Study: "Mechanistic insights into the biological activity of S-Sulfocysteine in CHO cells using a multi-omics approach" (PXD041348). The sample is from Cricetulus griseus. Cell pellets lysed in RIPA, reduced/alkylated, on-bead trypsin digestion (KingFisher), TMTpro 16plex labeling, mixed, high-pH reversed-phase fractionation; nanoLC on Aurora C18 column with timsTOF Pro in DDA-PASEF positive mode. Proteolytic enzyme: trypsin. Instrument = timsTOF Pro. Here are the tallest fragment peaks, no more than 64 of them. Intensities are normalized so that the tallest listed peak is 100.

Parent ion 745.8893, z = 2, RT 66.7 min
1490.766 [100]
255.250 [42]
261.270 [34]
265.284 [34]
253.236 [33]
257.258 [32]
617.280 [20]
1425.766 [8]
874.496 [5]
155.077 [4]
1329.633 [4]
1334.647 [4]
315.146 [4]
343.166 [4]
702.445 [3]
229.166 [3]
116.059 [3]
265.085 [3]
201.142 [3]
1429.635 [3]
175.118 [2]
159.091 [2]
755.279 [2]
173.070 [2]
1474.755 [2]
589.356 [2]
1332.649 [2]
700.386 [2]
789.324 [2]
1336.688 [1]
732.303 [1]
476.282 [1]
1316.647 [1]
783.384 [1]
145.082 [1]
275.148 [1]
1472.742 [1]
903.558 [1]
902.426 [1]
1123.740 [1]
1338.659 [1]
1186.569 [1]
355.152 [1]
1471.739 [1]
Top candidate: (+304.21)-GNIIGDGPQC(+57.02)R [very likely]
PTMs: a TMTpro tag on the N-terminus and carbamidomethylation on C10
Chemical formula: C55[13C]7H104N18[15N]2O20S
Theoretical neutral mass: 1489.7632 Da
Precursor mass error: +0.6 ppm
Matched intensity: 37%
Bonds covered: 6 of 10
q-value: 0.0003
Neutral mass: 1489.764 Da
Specificity: one end was not made by the enzyme
Order taken from the database: G1-N2, G7-C10
Interpreted peaks: y1 (175.12) | b2 (476.28) | b3 (589.36) | y5 (617.28) | b4 (702.45) | y6 (732.30) | y7 (789.32) | b6 (874.50) | y8 (902.43) | b10 (1316.65) | precursor (1490.77)